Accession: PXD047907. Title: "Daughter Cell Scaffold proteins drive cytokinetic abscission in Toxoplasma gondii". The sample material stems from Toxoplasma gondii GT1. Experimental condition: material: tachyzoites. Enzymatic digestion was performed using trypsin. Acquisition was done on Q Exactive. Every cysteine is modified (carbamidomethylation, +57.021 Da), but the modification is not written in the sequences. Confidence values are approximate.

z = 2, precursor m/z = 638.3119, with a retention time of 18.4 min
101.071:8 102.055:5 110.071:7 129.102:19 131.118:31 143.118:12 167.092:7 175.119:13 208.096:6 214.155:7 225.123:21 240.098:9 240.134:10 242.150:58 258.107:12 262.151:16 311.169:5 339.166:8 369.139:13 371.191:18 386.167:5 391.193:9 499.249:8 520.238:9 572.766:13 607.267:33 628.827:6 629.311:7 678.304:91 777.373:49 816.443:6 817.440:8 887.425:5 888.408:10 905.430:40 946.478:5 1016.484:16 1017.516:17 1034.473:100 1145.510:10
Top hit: LQEQVASEESR
Estimated confidence: 99%
PTMs: none | Formula: C51H86N16O22 | Mass error: -0.8 ppm | Source protein: Ribosomal RNA-processing protein 14/surfeit locus protein 6 C-terminal domain-containing protein (TGGT1_316350, A0A125YJ31) | Species: Toxoplasma gondii | Order not fixed by the main ion series: L1-Q2
Assignments:
175.119 → y1
262.151 → y2
391.193 → y3
520.238 → y4
607.267 → y5
678.304 → y6
777.373 → y7
905.430 → y8
1034.473 → y9
242.150 → b2
371.191 → b3
499.249 → b4
887.425 → y8-H2O
888.408 → y8-NH3
1145.510 → y10-NH3
572.766 → y10-H2O(2+)
225.123 → b2-NH3
214.155 → a2
629.311 → prec-H2O(2+)
240.098 → QE-H2O internal
258.107 → QE internal
386.167 → QEQ internal
101.071 → Q immonium
102.055 → E immonium